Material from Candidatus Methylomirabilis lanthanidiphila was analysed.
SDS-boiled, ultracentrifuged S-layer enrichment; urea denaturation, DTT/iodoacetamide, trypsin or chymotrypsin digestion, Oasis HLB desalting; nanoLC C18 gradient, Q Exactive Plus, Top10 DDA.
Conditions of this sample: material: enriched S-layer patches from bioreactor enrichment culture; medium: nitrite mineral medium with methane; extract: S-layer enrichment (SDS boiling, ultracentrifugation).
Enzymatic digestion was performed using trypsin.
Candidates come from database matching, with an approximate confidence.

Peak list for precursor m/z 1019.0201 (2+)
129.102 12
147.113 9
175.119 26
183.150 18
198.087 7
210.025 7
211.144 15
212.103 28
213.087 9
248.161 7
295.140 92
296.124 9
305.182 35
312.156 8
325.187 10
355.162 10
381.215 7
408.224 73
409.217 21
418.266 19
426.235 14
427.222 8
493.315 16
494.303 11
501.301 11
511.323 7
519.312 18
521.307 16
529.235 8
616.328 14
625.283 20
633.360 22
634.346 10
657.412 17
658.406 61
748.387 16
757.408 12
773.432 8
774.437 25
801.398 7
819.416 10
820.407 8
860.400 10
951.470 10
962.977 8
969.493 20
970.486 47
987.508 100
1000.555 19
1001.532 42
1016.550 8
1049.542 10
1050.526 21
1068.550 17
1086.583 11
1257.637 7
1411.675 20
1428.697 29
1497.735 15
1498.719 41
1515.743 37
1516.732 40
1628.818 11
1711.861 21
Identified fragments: [(987.508, "y10"), (408.224, "b4-H2O"), (970.486, "y10-NH3"), (1498.719, "y17"), (305.182, "y3"), (212.103, "internal PN"), (633.360, "y6"), (1050.526, "b12"), (1411.675, "y16"), (969.493, "y10-H2O"), (418.266, "y4"), (519.312, "y5"), (183.150, "a2"), (1068.550, "y11-H2O"), (748.387, "y7"), (521.307, "b5-H2O"), (211.144, "b2"), (426.235, "b4"), (616.328, "y6-NH3"), (129.102, "y1-H2O"), (1086.583, "y11"), (501.301, "y5-H2O"), (819.416, "y8"), (355.162, "internal PAAD"), (325.187, "b3"), (951.470, "b11"), (147.113, "y1"), (248.161, "y2"), (801.398, "y8-H2O")]
Putative IDs: {"LPNTLSGGGGN(-17.03)VPAADNTLGTK": "very low, 35%"}